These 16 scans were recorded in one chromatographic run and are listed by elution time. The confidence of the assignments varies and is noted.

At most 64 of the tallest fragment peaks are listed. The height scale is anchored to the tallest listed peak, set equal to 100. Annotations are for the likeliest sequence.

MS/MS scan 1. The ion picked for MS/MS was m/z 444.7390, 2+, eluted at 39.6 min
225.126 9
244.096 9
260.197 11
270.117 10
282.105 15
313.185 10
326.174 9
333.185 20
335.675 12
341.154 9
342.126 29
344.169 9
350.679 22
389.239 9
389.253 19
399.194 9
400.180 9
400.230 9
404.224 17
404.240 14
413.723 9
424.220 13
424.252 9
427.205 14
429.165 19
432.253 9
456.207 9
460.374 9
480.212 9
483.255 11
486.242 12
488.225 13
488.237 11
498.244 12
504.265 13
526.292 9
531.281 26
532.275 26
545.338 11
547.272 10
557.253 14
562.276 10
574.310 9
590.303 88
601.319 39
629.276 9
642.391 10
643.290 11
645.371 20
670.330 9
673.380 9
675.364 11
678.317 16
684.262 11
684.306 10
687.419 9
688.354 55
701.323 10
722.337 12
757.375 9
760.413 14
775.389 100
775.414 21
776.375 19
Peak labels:
mz,ion
260.197,y2 +LK
389.239,y3 +E
504.265,y4 +D
601.319,y5 +P
688.354,y6 +S
775.389,y7 +S
629.276,b6
335.675,y6-H2O 2+
757.375,y7-H2O
429.165,int(SPDE)
Candidate: LSSPDELK
Conf.: 0.99
Monoisotopic mass: 887.4600 Da; Error: +3.9 ppm; Stretches of unproven order: L7-K8

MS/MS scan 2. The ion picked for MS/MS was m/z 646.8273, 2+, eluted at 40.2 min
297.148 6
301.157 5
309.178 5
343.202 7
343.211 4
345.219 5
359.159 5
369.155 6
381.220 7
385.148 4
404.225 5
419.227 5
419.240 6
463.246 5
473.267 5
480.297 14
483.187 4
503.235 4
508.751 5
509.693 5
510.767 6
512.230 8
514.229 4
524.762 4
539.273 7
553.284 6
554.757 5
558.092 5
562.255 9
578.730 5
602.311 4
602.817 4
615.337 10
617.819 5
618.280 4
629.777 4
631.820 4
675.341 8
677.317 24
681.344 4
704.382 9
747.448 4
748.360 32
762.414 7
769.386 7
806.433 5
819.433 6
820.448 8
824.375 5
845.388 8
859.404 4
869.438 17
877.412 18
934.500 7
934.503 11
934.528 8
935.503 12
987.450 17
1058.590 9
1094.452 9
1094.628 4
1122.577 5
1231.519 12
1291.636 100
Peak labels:
mz,ion
381.220,y3 +PHK
480.297,y4 +V
419.227,y7 2+ +DEI
934.500,y8 +P
359.159,b4
819.433,y7-H2O
602.311,y11-H2O 2+
602.817,y11-H2O 2+ isotope
Candidate: AEGTPDEIVPHK
Conf.: 0.90
Monoisotopic mass: 1291.6408 Da; Error: -0.6 ppm; Stretches of unproven order: A1-T4, D6-I8, P10-K12

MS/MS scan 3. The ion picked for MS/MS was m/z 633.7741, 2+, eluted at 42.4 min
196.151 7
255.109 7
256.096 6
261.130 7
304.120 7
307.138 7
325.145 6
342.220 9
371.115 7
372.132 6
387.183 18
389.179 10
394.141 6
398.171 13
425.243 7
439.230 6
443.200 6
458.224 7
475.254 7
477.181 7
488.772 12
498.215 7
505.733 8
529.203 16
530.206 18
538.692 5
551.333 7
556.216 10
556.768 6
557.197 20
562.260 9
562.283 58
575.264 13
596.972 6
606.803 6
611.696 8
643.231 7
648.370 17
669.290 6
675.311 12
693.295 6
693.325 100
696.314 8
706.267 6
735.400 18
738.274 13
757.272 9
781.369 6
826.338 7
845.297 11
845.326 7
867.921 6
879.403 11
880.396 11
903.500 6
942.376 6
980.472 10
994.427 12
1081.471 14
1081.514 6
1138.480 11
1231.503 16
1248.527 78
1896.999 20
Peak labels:
mz,ion
475.254,y4
562.283,y5 +S
693.325,y6 +M
879.403,y7 +W
994.427,y8 +D
1081.471,y9 +S
1138.480,y10 +G
387.183,y3-NH3
458.224,y4-NH3
675.311,y6-H2O
255.109,b3-H2O
256.096,b3-NH3
371.115,b4-NH3
556.216,b5-H2O
557.197,b5-NH3
845.326,b8-H2O
Candidate: QGSDWMSAQEK
Conf.: 0.99
Monoisotopic mass: 1265.5347 Da; Error: -0.8 ppm; Stretches of unproven order: A8-K11

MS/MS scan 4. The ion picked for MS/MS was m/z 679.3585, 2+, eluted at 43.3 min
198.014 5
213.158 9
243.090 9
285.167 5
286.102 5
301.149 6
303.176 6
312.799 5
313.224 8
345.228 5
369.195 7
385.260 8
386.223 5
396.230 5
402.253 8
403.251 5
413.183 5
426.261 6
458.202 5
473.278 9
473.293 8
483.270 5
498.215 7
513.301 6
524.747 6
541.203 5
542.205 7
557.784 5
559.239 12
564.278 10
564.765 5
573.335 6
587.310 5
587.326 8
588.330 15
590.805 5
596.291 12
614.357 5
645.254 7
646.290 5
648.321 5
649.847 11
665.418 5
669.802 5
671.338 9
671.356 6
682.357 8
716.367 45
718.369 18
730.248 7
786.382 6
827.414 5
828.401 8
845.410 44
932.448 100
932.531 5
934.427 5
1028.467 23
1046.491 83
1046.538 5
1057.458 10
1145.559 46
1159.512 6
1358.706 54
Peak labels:
mz,ion
303.176,y2 +QR
402.253,y3 +V
473.278,y4 +A
587.326,y5 +N
716.367,y6 +E
845.410,y7 +E
932.448,y8 +S
1046.491,y9 +N
1145.559,y10 +V
213.158,b2 +LV
513.301,b5 +VNS
285.167,y2-H2O
827.414,y7-H2O
1028.467,y9-H2O
564.278,y10-H2O 2+
564.765,y10-NH3 2+
301.149,int(VNS)
Candidate: LVVNSEENAVQR
Conf.: 0.99
Monoisotopic mass: 1356.6997 Da; Error: +2.0 ppm; Stretches of unproven order: L1-V2, Q11-R12

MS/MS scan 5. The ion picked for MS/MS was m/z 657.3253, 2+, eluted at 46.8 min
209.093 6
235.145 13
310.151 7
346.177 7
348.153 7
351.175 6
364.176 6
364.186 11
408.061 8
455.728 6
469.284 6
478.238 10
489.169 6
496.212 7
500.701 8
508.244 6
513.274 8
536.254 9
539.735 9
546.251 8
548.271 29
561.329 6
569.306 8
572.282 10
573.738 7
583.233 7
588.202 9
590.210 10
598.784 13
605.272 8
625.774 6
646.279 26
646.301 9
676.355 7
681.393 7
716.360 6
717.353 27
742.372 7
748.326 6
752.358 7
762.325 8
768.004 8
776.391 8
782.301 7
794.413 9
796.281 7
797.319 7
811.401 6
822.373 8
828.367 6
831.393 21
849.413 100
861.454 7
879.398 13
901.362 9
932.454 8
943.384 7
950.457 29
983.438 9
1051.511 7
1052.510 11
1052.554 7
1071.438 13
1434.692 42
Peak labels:
mz,ion
548.271,y5
752.358,y7 +GF
849.413,y8 +P
950.457,y9 +T
1051.511,y10 +T
364.186,b3 +VYT
831.393,y8-H2O
932.454,y9-H2O
598.784,y11-H2O 2+
346.177,b3-H2O
235.145,a2
Candidate: VYTTPGFSEQGK
Conf.: 0.90
Monoisotopic mass: 1312.6299 Da; Error: +4.7 ppm; Stretches of unproven order: V1-Y2, G6-F7, S8-K12

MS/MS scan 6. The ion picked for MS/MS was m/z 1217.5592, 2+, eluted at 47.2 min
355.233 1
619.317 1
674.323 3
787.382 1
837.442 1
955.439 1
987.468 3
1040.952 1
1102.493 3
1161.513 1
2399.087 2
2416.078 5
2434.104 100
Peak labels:
mz,ion
674.323,y7
987.468,y11
1102.493,y12 +D
355.233,b3 +IQI
787.382,b7
955.439,b10-NH3
2434.104,prec
Candidate: IQITSEDGGAASTTDQGGAGGDQAAR
Conf.: 0.60

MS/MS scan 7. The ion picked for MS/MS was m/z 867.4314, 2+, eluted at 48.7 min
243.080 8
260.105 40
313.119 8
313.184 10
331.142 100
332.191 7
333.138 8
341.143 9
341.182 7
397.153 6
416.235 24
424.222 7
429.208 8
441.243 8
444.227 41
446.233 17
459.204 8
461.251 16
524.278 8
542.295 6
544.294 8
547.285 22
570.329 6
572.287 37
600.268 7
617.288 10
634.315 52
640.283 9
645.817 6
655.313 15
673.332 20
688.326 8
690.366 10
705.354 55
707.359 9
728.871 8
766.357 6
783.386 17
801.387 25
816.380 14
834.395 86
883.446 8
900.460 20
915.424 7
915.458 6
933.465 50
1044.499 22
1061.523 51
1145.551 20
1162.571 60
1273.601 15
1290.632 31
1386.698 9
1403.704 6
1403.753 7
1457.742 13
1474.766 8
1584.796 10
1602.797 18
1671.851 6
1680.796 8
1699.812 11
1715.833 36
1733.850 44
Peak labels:
mz,ion
332.191,y3 +NAK
446.233,y4 +N
547.285,y5 +T
634.315,y6 +S
705.354,y7 +A
834.395,y8 +E
933.465,y9 +V
1061.523,y10 +Q
1162.571,y11 +T
1290.632,y12 +Q
645.817,y12 2+
1403.704,y13 +L
1474.766,y14 +A
1602.797,y15 +Q
260.105,b2 +MQ
331.142,b3 +A
444.227,b4 +L
572.287,b5 +Q
673.332,b6 +T
801.387,b7 +Q
900.460,b8 +V
429.208,y4-NH3
617.288,y6-NH3
688.326,y7-NH3
816.380,y8-H2O
915.458,y9-H2O
1044.499,y10-NH3
1145.551,y11-NH3
1273.601,y12-NH3
1386.698,y13-NH3
1457.742,y14-NH3
728.871,y14-H2O 2+
1584.796,y15-H2O
243.080,b2-NH3
655.313,b6-H2O
783.386,b7-H2O
883.446,b8-NH3
416.235,a4
544.294,a5
1733.850,prec
313.184,int(QAL)
441.243,int(QALQ)
Candidate: MQALQTQVEASTNNAK
Conf.: 0.99
Monoisotopic mass: 1732.8414 Da; Error: +3.9 ppm; Stretches of unproven order: N14-K16

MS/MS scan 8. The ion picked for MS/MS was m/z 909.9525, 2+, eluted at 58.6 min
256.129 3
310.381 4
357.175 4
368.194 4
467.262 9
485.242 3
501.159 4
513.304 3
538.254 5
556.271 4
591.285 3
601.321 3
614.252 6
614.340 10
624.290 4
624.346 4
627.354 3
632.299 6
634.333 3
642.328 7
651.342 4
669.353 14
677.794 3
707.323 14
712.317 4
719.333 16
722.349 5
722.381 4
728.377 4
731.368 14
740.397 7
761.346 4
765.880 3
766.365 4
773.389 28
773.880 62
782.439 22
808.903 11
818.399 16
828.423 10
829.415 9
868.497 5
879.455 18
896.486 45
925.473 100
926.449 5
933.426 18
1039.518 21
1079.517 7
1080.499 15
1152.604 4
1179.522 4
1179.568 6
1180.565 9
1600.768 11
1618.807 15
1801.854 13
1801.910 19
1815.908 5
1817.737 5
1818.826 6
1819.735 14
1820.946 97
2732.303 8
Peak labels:
mz,ion
632.299,y6
719.333,y7 +S
818.399,y8 +V
1079.517,y10 +FN
773.389,y15 2+
808.903,y16 2+ +A
485.242,b5
740.397,b8 +GVV
256.129,b3-H2O
624.290,b7-NH3
722.381,b8-H2O
Candidate: TTAPNGVVFNVSGNQDAK
Conf.: 0.90
Monoisotopic mass: 1817.8908 Da; Error: -0.2 ppm; Stretches of unproven order: P4-N5, G6-V8, F9-N10, G13-K18

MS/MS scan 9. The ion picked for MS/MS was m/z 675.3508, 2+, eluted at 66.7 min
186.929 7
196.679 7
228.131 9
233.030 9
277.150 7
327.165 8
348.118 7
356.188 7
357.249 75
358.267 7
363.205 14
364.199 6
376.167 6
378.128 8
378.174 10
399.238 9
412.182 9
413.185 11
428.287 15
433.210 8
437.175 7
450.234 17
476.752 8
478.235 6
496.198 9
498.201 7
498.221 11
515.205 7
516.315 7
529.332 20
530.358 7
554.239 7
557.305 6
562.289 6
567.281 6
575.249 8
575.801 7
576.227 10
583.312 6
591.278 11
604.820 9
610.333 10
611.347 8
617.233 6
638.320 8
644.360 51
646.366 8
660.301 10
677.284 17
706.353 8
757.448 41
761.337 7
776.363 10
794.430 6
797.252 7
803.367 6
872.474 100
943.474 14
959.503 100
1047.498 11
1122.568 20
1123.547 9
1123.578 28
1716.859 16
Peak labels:
mz,ion
357.249,y3 +PLK
428.287,y4 +A
529.332,y5 +T
644.360,y6 +D
757.448,y7 +I
872.474,y8 +D
959.503,y9 +S
1122.568,y10 +Y
228.131,b3 +GGI
478.235,b5 +YS
706.353,b7 +DI
638.320,y12-NH3 2+
575.249,b6-H2O
803.367,b8-H2O
450.234,a5
Candidate: GGIYSDIDTAPLK
Conf.: 0.99
Monoisotopic mass: 1348.6874 Da; Error: -0.3 ppm; Stretches of unproven order: G1-I3, P11-K13

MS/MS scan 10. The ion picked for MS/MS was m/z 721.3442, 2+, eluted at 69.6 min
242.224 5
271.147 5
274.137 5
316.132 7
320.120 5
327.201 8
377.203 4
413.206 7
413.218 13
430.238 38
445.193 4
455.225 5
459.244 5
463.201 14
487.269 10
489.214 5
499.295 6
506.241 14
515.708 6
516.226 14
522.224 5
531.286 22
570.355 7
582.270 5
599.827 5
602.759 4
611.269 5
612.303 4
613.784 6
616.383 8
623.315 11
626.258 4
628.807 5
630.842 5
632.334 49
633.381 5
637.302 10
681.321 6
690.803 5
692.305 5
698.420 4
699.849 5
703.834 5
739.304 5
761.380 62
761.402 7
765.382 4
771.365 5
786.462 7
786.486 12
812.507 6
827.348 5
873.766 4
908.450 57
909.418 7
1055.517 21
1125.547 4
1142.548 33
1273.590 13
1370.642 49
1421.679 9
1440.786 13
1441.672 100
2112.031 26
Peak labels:
mz,ion
430.238,y4
531.286,y5 +T
632.334,y6 +T
761.380,y7 +E
908.450,y8 +F
1055.517,y9 +F
1142.548,y10 +S
1273.590,y11 +M
637.302,y11 2+
1370.642,y12 +P
413.218,y4-NH3
516.226,b5-H2O
1441.672,prec
316.132,int(PMS)
463.201,int(PMSF)
Candidate: APMSFFETTPTGR
Conf.: 0.99
Monoisotopic mass: 1440.6708 Da; Error: +2.1 ppm; Stretches of unproven order: P10-R13

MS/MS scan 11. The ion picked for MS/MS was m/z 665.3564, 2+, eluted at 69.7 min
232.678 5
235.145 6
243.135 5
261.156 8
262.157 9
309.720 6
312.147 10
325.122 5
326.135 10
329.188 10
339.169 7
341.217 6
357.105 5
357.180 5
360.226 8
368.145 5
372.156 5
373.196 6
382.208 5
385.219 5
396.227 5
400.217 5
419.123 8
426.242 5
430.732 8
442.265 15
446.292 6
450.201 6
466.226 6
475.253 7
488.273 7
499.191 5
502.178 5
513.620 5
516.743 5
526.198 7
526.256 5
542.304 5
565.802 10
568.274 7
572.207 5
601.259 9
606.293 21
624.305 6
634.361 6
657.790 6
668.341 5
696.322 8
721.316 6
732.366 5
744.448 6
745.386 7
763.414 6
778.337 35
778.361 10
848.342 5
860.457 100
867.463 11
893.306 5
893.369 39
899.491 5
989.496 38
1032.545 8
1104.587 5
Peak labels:
mz,ion
446.292,y4
634.361,y6 +GM
763.414,y7 +E
382.208,y7 2+
860.457,y8 +P
430.732,y8 2+
989.496,y9 +E
341.217,b4
745.386,y7-H2O
373.196,y7-H2O 2+
Candidate: AGVLEPEGMVSIK
Conf.: 0.90
Monoisotopic mass: 1328.7010 Da; Error: -2.1 ppm; Stretches of unproven order: A1-L4, G8-M9, V10-K13

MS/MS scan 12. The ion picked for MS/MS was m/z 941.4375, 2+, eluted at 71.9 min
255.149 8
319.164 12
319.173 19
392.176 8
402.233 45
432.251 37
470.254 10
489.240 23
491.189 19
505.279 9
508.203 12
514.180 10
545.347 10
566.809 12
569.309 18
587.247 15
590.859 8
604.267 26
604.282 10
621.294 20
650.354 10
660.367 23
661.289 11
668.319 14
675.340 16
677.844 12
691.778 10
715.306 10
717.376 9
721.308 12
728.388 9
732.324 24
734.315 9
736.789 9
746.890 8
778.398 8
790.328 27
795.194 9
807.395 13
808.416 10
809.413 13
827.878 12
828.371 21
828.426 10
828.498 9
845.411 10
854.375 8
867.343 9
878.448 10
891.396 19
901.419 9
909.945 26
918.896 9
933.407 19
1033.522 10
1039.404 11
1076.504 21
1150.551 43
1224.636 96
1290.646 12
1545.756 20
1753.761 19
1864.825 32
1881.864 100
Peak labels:
mz,ion
319.173,y3 +SGR
432.251,y4 +L
545.347,y5 +I
660.367,y6 +D
807.395,y7 +M[Oxidation]
878.448,y8 +A
1150.551,y11 +GTN
489.240,b4
604.267,b5 +D
732.324,b6 +Q
1076.504,y10-NH3
715.306,b6-NH3
1881.864,prec
Candidate: LDLM[Oxidation]DQGTNAM[Oxidation]DILSGR
Conf.: 0.99
Monoisotopic mass: 1880.8608 Da; Error: -0.2 ppm; Stretches of unproven order: L1-M4, G7-N9, S15-R17

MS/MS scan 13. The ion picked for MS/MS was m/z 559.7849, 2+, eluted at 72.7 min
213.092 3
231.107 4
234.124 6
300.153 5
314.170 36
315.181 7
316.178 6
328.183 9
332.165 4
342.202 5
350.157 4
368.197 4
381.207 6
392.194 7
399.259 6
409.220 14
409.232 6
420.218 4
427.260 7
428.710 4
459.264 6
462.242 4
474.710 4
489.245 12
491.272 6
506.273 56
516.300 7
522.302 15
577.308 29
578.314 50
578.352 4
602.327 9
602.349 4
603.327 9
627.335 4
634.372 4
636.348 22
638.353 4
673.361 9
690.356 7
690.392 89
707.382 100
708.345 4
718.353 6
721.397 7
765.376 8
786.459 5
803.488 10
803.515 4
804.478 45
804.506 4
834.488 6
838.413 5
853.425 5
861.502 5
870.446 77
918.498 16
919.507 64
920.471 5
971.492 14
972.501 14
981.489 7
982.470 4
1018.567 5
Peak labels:
mz,ion
409.220,y3 +FSR
522.302,y4 +I
636.348,y5 +N
707.382,y6 +A
870.446,y7 +Y
971.492,y8 +T
392.194,y3-NH3
690.356,y6-NH3
853.425,y7-NH3
972.501,y8 isotope
Candidate: FTYANIFSR
Conf.: 0.99
Monoisotopic mass: 1117.5556 Da; Error: -0.4 ppm; Stretches of unproven order: F7-R9

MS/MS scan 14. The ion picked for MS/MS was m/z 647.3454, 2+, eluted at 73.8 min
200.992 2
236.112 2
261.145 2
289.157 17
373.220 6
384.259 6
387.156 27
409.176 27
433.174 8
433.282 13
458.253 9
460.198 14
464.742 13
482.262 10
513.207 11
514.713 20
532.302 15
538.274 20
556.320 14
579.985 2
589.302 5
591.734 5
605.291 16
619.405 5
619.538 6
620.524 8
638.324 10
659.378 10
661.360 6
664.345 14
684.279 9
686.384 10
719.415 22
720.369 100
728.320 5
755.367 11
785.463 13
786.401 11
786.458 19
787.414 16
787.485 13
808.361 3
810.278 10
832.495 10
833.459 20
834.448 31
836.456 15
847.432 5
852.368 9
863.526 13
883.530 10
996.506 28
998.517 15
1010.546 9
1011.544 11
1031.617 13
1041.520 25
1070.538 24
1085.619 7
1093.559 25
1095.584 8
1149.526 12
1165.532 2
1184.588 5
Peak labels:
mz,ion
720.369,y6
833.459,y7 +I
996.506,y8 +Y
1093.559,y9 +P
538.274,y9-H2O 2+
556.320,b5-H2O
Candidate: TVPYIGPYIDR
Conf.: 0.90
Monoisotopic mass: 1292.6765 Da; Error: -0.2 ppm; Stretches of unproven order: T1-V2, G6-R11

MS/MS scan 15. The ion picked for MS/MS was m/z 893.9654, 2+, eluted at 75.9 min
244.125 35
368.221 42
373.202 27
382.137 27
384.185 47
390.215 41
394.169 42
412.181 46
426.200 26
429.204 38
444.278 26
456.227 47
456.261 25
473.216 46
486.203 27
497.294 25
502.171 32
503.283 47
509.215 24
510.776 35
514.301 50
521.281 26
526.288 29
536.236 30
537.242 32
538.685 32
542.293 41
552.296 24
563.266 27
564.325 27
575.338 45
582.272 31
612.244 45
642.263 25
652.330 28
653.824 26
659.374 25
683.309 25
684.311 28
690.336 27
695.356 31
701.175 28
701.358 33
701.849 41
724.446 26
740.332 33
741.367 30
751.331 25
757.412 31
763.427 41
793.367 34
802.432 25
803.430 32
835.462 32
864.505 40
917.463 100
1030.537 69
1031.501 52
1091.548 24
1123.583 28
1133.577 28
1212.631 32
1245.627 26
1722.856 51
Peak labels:
mz,ion
503.283,y4
802.432,y7 +IDA
917.463,y8 +D
1030.537,y9 +I
1245.627,y11 +NT
429.204,b4
542.293,b5 +L
412.181,b4-NH3
514.301,a5
Candidate: SLNNLNTIDIDANLEK
Conf.: 0.90
Monoisotopic mass: 1785.9109 Da; Error: +3.0 ppm; Stretches of unproven order: S1-N4, N6-T7, I10-A12, N13-K16

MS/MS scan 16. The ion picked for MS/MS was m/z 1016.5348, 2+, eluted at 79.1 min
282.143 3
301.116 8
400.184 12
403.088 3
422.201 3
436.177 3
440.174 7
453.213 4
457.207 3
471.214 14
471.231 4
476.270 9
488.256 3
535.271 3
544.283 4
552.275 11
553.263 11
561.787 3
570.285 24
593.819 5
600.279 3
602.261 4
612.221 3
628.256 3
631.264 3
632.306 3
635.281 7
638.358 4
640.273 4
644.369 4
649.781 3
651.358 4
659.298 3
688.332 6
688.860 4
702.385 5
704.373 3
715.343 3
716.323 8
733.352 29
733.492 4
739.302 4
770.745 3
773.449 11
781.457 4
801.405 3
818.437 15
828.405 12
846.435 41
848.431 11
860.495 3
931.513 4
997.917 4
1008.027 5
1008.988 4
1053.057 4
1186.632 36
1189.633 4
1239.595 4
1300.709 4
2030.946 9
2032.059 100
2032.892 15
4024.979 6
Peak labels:
mz,ion
476.270,y4
773.449,y7 +PSI
931.513,y9 +AS
1186.632,y12 +PAS
593.819,y12 2+
471.214,b5
570.285,b6 +V
733.352,b7 +Y
846.435,b8 +L
453.213,b5-H2O
552.275,b6-H2O
553.263,b6-NH3
715.343,b7-H2O
716.323,b7-NH3
818.437,a8
1008.027,prec-NH3 2+
2032.059,prec
301.116,int(GNE)
400.184,int(GNEV)
Candidate: GIGNEVYLPASASPSISEIK
Conf.: 0.90
Monoisotopic mass: 2031.0524 Da; Error: +1.3 ppm; Stretches of unproven order: G1-E5, P9-S11, A12-S13, P14-I16, S17-K20

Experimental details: Organism(s): Schizosaccharomyces pombe 927. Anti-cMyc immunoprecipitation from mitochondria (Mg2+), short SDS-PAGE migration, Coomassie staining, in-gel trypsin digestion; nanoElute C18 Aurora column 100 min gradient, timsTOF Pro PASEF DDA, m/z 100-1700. The sample: material: mitochondria; extract: anti-cMyc immunoprecipitate. Enzyme used for proteolysis: trypsin. Data were collected on timsTOF Pro.